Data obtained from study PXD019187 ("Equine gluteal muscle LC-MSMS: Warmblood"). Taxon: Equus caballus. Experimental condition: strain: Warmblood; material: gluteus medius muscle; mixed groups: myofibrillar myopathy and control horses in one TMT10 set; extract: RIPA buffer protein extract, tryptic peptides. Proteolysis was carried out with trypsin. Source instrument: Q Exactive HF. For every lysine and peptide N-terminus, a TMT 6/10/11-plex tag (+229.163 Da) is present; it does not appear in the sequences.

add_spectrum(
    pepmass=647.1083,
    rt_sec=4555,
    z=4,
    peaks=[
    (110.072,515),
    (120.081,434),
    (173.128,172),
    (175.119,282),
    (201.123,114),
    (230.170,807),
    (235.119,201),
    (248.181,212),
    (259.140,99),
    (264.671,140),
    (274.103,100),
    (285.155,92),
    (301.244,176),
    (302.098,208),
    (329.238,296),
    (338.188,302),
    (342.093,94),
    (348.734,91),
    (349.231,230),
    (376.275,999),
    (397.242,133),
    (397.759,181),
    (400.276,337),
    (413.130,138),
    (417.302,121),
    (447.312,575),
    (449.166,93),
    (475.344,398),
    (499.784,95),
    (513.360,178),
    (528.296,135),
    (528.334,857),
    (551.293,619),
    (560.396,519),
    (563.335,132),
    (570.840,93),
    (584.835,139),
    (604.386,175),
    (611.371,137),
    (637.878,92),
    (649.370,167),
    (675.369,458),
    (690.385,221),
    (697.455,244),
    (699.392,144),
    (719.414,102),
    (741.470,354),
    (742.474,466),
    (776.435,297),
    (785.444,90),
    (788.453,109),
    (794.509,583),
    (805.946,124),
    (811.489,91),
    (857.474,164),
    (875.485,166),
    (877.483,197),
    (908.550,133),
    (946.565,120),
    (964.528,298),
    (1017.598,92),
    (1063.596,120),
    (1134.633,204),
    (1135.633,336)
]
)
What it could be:
* LGQM[+15.9949]LSIQDDAFINPHLAK (0.99)
Chemical formula: C110[13C]8H191N27[15N]2O33S
Error: -1.9 ppm
Bonds covered: 11 of 18
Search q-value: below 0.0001
Source protein: Atypical kinase COQ8A, mitochondrial (COQ8A, A0A9L0SB36)
Residues: 301-319
Residues whose order the peaks leave open: L1-G2, I7-I13
Labelled peaks:
| m/z | ion |
|---|---|
| 110.07 | H immonium |
| 120.08 | F immonium |
| 173.13 | internal LS-CO |
| 201.12 | internal LS |
| 230.17 | whole tag |
| 235.12 | internal PH |
| 302.10 | internal DDA |
| 349.23 | y4^2 |
| 376.28 | y1 |
| 397.76 | y5^2 |
| 400.28 | b2 |
| 447.31 | y2 |
| 449.17 | internal DDAF |
| 528.33 | b3 |
| 560.40 | y3 |
| 611.37 | b4-CH4SO |
| 675.37 | b4 |
| 697.46 | y4 |
| 788.45 | b5 |
| 794.51 | y5 |
| 811.49 | b6-CH4SO |
| 857.47 | b6-H2O |
| 875.49 | b6 |
| 908.55 | y6 |